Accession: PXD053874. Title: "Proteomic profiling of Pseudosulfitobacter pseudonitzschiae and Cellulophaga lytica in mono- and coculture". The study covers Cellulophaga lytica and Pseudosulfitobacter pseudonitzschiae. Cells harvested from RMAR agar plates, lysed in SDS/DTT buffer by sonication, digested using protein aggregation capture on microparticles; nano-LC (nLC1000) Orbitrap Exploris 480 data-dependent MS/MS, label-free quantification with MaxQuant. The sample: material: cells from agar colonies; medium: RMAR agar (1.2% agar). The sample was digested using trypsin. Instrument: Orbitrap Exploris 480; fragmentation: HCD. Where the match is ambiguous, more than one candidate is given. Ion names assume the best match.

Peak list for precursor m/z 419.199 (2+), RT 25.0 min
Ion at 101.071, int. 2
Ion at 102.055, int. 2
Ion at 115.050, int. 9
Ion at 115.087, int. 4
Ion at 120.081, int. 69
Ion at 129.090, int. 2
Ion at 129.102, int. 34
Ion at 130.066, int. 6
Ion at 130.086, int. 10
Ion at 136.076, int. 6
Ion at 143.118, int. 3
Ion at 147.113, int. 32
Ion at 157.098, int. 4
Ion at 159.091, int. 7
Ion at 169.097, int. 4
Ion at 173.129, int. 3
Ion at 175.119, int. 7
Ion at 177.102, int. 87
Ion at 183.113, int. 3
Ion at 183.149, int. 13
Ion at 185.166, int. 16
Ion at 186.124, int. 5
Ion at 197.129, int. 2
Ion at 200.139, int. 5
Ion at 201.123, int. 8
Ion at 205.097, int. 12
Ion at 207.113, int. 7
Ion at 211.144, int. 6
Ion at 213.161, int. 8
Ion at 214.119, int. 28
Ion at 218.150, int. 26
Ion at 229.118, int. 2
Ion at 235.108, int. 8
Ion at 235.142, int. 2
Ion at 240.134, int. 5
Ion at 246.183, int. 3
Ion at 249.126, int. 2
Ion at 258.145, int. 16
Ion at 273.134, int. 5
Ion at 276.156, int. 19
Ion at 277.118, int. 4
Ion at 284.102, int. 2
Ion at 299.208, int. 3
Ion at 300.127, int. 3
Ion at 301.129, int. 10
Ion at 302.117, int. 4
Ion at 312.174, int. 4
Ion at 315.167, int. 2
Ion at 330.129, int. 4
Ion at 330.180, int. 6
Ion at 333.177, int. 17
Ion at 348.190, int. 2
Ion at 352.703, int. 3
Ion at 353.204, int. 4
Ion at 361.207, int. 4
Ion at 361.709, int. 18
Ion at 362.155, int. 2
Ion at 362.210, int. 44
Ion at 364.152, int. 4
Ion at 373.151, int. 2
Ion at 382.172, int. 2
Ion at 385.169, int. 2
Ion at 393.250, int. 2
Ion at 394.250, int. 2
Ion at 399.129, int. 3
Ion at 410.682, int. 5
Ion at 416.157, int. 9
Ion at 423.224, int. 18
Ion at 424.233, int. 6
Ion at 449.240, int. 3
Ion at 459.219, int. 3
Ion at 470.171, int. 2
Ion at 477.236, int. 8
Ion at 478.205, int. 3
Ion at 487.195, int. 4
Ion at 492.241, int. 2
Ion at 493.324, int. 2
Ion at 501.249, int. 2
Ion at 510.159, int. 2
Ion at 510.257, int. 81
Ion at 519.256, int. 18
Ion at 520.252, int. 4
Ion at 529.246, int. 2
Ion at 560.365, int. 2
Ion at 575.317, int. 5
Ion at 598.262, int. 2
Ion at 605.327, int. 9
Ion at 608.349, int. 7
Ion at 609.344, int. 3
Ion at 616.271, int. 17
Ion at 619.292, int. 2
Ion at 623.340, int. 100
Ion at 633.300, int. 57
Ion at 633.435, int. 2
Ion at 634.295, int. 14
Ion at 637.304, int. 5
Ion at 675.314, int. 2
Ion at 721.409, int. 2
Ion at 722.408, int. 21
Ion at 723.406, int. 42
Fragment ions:
| m/z | ion |
|---|---|
| 120.08 | Imm-F |
| 129.10 | y1-H2O+ |
| 130.09 | y1-NH3+ |
| 147.11 | y1+ |
| 159.09 | Imm-W |
| 177.10 | a2+ |
| 205.10 | b2+ |
| 301.13 | b3-H2O+ |
| 302.12 | b3-NH3+ |
| 315.17 | y3-H2O+ |
| 333.18 | y3+ |
| 373.15 | int(WAD) |
| 410.68 | precursor-NH3++ |
| 487.20 | int(NWAD) |
| 501.25 | y4-H2O+ |
| 519.26 | y4+ |
| 616.27 | y5-NH3+ |
| 633.30 | y5+ |
Possible peptides:
- FGNWADK [likely]
- FGNWDAK [unlikely]
Two adjacent residues could be the other way round.
Precursor neutral mass: 836.383 Da